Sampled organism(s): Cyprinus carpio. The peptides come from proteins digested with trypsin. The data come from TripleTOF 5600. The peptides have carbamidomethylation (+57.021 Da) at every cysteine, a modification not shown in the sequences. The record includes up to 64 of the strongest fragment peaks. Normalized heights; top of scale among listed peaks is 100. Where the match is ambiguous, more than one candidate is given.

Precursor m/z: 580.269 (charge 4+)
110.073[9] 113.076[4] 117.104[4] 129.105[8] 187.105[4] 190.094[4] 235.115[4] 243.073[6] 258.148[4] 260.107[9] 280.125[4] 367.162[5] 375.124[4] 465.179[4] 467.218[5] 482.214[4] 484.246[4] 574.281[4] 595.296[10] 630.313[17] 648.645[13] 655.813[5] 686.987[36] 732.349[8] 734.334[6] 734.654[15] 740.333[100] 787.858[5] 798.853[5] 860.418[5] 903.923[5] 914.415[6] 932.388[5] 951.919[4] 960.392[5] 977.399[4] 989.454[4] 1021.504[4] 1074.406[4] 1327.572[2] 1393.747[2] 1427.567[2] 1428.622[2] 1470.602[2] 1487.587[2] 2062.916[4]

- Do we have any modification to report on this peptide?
  Negative.

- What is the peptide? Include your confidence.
  VCDVNRGEENREQHICFR - 0.99

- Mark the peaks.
  110.073 -> imm H | 260.107 -> b2 | 482.214 -> y3 | 595.296 -> y4 | 630.313 -> y9^2 | 648.645 -> y15^3 | 686.987 -> y16^3 | 732.349 -> y5 | 740.333 -> y17^3 | 787.858 -> y12^2 | 860.418 -> y6 | 914.415 -> y14-NH3^2 | 989.454 -> y7

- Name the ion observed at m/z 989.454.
  That's y7 at m/z 989.454, in other words the last 7 residues (EQHICFR), charge 1+.